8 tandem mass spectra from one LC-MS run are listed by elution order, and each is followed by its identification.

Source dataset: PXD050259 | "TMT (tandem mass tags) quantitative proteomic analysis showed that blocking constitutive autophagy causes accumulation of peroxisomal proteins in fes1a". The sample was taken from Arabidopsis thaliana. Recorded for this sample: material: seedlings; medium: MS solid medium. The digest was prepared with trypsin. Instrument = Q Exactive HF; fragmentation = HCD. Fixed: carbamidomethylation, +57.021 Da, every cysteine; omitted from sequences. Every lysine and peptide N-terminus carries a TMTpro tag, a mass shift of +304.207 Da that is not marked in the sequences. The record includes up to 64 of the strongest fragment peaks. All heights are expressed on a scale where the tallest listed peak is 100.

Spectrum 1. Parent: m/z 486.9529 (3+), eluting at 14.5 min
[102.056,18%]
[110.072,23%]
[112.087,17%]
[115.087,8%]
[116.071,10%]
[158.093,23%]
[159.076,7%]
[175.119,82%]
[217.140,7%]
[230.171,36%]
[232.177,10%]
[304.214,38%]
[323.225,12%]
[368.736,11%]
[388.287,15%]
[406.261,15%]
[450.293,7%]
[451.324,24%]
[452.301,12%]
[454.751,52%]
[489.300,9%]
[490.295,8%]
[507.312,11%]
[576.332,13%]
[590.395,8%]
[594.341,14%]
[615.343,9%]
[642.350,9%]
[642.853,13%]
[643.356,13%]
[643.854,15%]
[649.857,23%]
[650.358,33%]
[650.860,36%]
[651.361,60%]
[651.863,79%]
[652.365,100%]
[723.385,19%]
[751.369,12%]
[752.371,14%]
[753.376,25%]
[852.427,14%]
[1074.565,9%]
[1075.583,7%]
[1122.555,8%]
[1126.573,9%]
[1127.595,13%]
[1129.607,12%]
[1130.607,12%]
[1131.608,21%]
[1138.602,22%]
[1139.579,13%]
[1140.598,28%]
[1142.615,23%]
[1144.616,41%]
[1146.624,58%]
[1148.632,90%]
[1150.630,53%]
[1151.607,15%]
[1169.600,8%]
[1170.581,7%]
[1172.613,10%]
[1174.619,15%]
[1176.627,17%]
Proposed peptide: TTSEEKR
Estimated confidence: 99%
Calculated mass: 1457.8335 Da
Precursor mass error: +2.3 ppm
Labelled peaks: 102.056 is imm E; 112.087 is imm R-NH3; 158.093 is y1-NH3; 175.119 is y1; 304.214 is y2²⁺; 368.736 is y3²⁺; 406.261 is b1; 489.300 is b2-H2O; 507.312 is b2; 576.332 is b3-H2O; 590.395 is y2-NH3; 594.341 is b3; 723.385 is b4; 852.427 is b5

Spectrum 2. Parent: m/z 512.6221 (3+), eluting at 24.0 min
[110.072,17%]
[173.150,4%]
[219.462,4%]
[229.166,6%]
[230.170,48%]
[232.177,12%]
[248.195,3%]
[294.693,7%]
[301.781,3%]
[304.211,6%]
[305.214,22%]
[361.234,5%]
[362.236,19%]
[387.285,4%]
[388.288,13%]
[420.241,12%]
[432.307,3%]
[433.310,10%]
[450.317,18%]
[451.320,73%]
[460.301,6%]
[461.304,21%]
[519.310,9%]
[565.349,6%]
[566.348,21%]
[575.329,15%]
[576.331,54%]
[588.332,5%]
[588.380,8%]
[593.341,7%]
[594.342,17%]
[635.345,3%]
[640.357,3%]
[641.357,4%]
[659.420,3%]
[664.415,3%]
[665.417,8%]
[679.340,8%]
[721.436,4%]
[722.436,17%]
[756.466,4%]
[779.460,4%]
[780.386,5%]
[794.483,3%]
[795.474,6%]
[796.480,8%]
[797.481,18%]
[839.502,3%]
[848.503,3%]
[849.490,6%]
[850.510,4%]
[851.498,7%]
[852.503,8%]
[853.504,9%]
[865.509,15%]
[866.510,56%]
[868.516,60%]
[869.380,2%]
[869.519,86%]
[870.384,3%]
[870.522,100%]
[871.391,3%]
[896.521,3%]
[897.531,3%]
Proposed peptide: DVCTPAHK
Estimated confidence: 99%
Calculated mass: 1534.8423 Da
Precursor mass error: +1.4 ppm
Labelled peaks: 110.072 is imm H; 294.693 is y2²⁺; 305.214 is cleaved tag; 420.241 is b1; 433.310 is y1-H2O; 451.320 is y1; 519.310 is b2; 588.380 is y2; 659.420 is y3; 679.340 is b3; 756.466 is y4; 780.386 is b4; 839.502 is y5-H2O

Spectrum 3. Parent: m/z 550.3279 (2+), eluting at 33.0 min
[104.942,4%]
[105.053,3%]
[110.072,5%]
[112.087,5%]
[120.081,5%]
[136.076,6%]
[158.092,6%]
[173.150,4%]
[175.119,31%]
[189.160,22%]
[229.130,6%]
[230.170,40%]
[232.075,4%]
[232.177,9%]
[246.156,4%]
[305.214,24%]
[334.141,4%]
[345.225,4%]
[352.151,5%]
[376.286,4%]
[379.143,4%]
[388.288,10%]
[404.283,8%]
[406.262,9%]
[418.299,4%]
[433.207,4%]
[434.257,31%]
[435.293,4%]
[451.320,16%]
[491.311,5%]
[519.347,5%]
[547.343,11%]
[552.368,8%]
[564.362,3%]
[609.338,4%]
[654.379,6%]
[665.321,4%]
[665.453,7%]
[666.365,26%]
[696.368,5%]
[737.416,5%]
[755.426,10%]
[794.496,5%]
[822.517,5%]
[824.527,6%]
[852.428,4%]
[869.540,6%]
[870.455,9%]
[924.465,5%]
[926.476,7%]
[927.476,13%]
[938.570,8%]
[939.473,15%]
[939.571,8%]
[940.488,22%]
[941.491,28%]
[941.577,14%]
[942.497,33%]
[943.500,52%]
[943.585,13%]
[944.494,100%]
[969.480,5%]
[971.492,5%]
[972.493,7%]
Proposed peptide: VSYTVAR
Estimated confidence: 90%
Calculated mass: 1098.6358 Da
Precursor mass error: +5.0 ppm
Labelled peaks: 112.087 is imm R-NH3; 136.076 is imm Y; 158.092 is y1-NH3; 175.119 is y1; 229.130 is y2-NH3; 246.156 is y2; 305.214 is cleaved tag; 345.225 is y3; 376.286 is a1; 404.283 is b1; 491.311 is b2; 609.338 is y5; 654.379 is b3; 696.368 is y6; 737.416 is b4-H2O; 755.426 is b4

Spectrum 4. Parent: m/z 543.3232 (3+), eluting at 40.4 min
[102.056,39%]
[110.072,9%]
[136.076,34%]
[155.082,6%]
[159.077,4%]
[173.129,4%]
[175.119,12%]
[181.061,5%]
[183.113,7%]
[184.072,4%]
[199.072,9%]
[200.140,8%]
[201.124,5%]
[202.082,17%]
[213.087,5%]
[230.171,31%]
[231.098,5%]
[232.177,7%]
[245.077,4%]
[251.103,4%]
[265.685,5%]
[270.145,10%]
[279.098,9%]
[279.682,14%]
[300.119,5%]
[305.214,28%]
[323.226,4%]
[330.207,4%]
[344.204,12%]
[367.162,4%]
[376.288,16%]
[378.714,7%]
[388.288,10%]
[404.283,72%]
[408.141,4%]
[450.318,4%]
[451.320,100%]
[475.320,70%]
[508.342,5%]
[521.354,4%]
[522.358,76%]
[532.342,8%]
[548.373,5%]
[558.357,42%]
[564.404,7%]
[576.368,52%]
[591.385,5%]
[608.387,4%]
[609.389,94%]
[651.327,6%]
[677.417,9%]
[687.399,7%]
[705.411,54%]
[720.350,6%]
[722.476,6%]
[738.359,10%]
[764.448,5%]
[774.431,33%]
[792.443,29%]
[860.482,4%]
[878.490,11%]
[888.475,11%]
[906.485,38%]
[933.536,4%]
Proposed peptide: VATESNLSAK
Estimated confidence: 99%
Calculated mass: 1626.9438 Da
Precursor mass error: +2.4 ppm
Labelled peaks: 102.056 is imm E; 159.077 is internal SA; 173.129 is internal LS-CO; 183.113 is internal LS-H2O; 184.072 is internal SN-H2O; 201.124 is internal LS; 202.082 is internal SN; 213.087 is internal TE-H2O; 231.098 is internal TE; 305.214 is cleaved tag; 376.288 is a1; 404.283 is b1; 451.320 is y1; 475.320 is b2; 522.358 is y2; 548.373 is a3; 558.357 is b3-H2O; 576.368 is b3; 591.385 is y3-H2O; 609.389 is y3; 677.417 is a4; 687.399 is b4-H2O; 705.411 is b4; 722.476 is y4; 764.448 is a5; 774.431 is b5-H2O; 792.443 is b5; 878.490 is a6; 888.475 is b6-H2O; 906.485 is b6

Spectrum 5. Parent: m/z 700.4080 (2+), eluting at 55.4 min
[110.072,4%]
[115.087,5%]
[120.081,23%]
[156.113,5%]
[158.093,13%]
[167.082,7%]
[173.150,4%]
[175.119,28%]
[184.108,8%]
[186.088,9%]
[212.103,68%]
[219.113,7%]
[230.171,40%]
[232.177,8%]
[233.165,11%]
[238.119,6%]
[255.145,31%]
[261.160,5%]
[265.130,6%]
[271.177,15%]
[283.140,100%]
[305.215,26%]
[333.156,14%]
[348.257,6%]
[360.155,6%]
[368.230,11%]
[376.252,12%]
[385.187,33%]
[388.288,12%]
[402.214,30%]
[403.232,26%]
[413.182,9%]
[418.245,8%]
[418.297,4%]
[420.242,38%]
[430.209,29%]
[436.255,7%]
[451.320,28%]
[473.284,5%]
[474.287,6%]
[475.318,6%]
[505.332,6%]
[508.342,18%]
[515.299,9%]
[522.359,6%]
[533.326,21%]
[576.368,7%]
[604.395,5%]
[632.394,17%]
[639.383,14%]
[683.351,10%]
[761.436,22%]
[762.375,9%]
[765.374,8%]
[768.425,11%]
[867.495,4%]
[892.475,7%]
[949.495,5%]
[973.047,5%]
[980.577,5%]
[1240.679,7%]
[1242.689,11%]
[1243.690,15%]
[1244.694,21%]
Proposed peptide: DLVEMGK
Estimated confidence: 99%
Calculated mass: 1398.8038 Da
Precursor mass error: -1.7 ppm
Labelled peaks: 305.215 is cleaved tag; 420.242 is b1; 451.320 is y1; 505.332 is a2; 508.342 is y2; 533.326 is b2; 604.395 is a3; 632.394 is b3; 639.383 is y3; 761.436 is b4; 768.425 is y4; 867.495 is y5; 892.475 is b5; 949.495 is b6; 980.577 is y6

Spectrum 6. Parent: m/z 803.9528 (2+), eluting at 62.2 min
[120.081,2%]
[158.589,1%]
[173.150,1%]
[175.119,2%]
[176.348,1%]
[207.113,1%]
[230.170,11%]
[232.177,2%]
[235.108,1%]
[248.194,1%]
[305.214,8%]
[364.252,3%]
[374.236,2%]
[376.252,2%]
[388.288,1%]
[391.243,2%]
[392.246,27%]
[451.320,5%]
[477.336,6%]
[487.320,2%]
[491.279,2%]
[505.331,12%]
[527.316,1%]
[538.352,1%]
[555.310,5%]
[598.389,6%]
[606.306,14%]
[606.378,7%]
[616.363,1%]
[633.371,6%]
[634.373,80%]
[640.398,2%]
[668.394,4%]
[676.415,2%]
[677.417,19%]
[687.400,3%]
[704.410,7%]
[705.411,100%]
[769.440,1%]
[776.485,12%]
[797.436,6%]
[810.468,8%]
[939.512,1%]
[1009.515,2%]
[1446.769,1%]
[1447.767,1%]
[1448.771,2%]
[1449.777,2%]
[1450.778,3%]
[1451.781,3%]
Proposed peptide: SYIEPDFK
Estimated confidence: 99%
Calculated mass: 1605.8900 Da
Precursor mass error: +0.7 ppm
Labelled peaks: 120.081 is imm F; 305.214 is cleaved tag; 364.252 is a1; 392.246 is b1; 451.320 is y1; 527.316 is a2; 555.310 is b2; 598.389 is y2; 640.398 is a3; 668.394 is b3; 769.440 is a4; 797.436 is b4; 810.468 is y4; 939.512 is y5; 1009.515 is b6

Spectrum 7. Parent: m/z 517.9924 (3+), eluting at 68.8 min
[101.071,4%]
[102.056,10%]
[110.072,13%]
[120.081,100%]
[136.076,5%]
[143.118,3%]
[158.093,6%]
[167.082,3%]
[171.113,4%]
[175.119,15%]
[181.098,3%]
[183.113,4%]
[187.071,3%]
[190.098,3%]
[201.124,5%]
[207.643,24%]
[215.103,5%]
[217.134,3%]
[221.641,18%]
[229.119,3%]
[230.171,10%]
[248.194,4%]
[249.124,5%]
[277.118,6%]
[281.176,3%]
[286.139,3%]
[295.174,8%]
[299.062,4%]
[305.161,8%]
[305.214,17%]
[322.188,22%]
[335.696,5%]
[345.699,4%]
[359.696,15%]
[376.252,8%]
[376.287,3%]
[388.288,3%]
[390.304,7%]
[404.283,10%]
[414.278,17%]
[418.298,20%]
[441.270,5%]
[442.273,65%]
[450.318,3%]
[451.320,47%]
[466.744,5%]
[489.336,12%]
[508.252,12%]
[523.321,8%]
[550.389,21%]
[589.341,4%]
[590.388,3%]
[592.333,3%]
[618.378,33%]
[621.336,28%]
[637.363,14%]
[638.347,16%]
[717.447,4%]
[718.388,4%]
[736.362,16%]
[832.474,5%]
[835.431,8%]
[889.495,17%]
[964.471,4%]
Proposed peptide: IAEVDGLVK
Estimated confidence: 99%
Calculated mass: 1550.9529 Da
Precursor mass error: +1.6 ppm
Labelled peaks: 102.056 is imm E; 286.139 is internal DGL; 305.214 is cleaved tag; 390.304 is a1; 418.298 is b1; 451.320 is y1; 489.336 is b2; 550.389 is y2; 590.388 is a3; 618.378 is b3; 717.447 is b4; 832.474 is b5; 889.495 is b6
Probable second peptide in the scan: HFEVDLGEFR/3 at m/z 518.27, with 175.119 is y1; 322.188 is y2; 508.252 is y4; 589.341 is b2; 621.336 is y5; 718.388 is b3; 736.362 is y6; 835.431 is y7; 964.471 is y8

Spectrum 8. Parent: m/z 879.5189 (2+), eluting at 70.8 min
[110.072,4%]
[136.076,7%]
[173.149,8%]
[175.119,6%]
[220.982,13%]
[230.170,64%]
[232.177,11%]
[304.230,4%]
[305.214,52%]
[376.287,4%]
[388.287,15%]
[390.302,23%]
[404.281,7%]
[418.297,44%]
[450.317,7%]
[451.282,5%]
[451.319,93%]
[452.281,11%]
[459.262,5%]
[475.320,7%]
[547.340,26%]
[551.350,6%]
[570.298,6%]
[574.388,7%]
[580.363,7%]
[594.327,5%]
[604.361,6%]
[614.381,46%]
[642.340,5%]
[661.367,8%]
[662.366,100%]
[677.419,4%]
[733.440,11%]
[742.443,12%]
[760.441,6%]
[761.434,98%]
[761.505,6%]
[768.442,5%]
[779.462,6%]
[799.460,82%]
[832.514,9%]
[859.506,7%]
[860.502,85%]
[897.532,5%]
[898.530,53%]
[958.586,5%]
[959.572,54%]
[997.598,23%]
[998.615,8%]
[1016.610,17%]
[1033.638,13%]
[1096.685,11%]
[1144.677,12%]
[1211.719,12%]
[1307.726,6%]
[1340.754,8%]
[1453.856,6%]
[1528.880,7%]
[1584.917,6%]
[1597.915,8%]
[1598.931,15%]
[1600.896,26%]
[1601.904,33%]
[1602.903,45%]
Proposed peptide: LEDVVVGQYK
Estimated confidence: 99%
Calculated mass: 1757.0220 Da
Precursor mass error: +0.7 ppm
Labelled peaks: 136.076 is imm Y; 305.214 is cleaved tag; 390.302 is a1; 418.297 is b1; 451.319 is y1; 547.340 is b2; 614.381 is y2; 662.366 is b3; 733.440 is a4; 742.443 is y3; 761.434 is b4; 799.460 is y4; 832.514 is a5; 860.502 is b5; 898.530 is y5; 959.572 is b6; 997.598 is y6; 1307.726 is b9